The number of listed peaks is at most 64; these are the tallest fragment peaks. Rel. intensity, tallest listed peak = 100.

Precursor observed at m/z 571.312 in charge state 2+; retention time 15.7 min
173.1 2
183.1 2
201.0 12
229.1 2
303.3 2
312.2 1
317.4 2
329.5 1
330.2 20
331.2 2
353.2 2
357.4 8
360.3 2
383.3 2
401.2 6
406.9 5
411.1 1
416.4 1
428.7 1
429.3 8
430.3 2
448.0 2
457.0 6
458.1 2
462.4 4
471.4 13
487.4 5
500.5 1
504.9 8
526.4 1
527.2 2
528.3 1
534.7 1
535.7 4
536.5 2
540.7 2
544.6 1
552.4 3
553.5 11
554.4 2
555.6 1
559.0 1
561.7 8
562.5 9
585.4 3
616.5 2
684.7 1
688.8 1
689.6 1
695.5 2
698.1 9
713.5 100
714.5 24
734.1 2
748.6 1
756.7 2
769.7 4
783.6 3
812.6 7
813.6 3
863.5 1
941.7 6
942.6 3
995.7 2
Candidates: {"AQ(deam)EVPEAIRK": 0.98}
PTMs: deamidation on Q2
Molecular formula: C49H84N14O17
Theoretical neutral mass: 1140.6139 Da
Matched intensity: 67%
Precursor neutral mass: 1140.609 Da
Peaks accounted for:
173.1 2 a2
183.1 2 unknown
201.0 12 b2
229.1 2 unknown
303.3 2 unknown
312.2 1 unknown
317.4 2 unknown
329.5 1 unknown
330.2 20 b3
331.2 2 unknown
353.2 2 unknown
357.4 8 y6^2
360.3 2 unknown
383.3 2 unknown
401.2 6 a4
406.9 5 y7^2
411.1 1 unknown
416.4 1 unknown
428.7 1 unknown
429.3 8 b4
430.3 2 b4 13C
448.0 2 unknown
457.0 6 unknown
458.1 2 unknown
462.4 4 unknown
471.4 13 y8^2
487.4 5 y4
500.5 1 unknown
504.9 8 unknown
526.4 1 unknown
527.2 2 unknown
528.3 1 unknown
534.7 1 unknown
535.7 4 unknown
536.5 2 unknown
540.7 2 unknown
544.6 1 unknown
552.4 3 unknown
553.5 11 unknown
554.4 2 unknown
555.6 1 unknown
559.0 1 unknown
561.7 8 unknown
562.5 9 prec-H2O^2
585.4 3 unknown
616.5 2 y5
684.7 1 unknown
688.8 1 unknown
689.6 1 unknown
695.5 2 y6-H2O
698.1 9 unknown
713.5 100 y6
714.5 24 y6 13C
734.1 2 unknown
748.6 1 unknown
756.7 2 unknown
769.7 4 unknown
783.6 3 unknown
812.6 7 y7
813.6 3 y7 13C
863.5 1 unknown
941.7 6 y8
942.6 3 y8 13C
995.7 2 b9

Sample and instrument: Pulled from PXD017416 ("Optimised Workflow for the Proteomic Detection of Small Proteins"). The sample was sourced from Bacillus subtilis subsp. subtilis str. 168. Sample details: strain: 168 trp+; material: cells (intracellular proteins); extract: Lys-C digest; method: LTQ Orbitrap Elite, CID. Fragmentation technique: CID. The fragment scans are low resolution (about ±0.5 m/z).